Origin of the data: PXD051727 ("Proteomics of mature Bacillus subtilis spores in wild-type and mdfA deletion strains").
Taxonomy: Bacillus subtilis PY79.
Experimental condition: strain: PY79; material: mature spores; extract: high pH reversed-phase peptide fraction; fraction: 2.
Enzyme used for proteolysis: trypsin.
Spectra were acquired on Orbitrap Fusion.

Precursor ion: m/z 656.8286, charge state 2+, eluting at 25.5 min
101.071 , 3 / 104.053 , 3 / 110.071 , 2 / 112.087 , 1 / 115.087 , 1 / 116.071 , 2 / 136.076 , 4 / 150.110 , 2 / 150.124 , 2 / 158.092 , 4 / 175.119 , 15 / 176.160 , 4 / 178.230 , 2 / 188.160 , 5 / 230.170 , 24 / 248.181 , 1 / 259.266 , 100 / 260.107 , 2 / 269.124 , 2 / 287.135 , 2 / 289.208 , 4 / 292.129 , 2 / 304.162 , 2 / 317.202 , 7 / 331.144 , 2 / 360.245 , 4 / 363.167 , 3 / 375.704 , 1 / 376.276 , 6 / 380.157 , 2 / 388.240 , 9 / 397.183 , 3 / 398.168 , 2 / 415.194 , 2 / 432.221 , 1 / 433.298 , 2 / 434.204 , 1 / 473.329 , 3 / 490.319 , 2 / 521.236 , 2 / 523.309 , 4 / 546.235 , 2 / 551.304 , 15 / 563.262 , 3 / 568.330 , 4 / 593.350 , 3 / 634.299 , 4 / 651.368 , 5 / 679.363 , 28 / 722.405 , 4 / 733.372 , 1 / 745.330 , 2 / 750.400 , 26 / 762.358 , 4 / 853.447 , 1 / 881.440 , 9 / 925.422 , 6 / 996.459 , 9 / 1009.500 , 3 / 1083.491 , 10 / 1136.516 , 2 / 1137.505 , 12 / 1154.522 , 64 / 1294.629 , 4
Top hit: (tmt)-SAYQAMQER (confidence 99%)
Mods: a TMT 6/10/11-plex tag on the N-terminus | Formula: C52[13C]4H90N15[15N]O18S | Precursor error: -1.4 ppm | Share of listed intensity explained: 47% | Protein's organism: Bacillus subtilis | Precursor neutral mass: 1311.643 Da
Marked peaks:
101.071: immonium Q
104.053: immonium M
112.087: immonium R-NH3
136.076: immonium Y
158.092: y1-NH3
175.119: y1
230.170: whole tag
287.135: y2-NH3
289.208: a1
304.162: y2
317.202: b1
331.144: QAM internal
360.245: a2
363.167: AYQ internal
388.240: b2
415.194: y3-NH3
432.221: y3
434.204: AYQA internal
523.309: a3
546.235: y4-NH3
551.304: b3
563.262: y4
634.299: y5
651.368: a4
679.363: b4
722.405: a5
733.372: b5-NH3
745.330: y6-NH3
750.400: b5
762.358: y6
853.447: a6
881.440: b6
925.422: y7
996.459: y8
1009.500: b7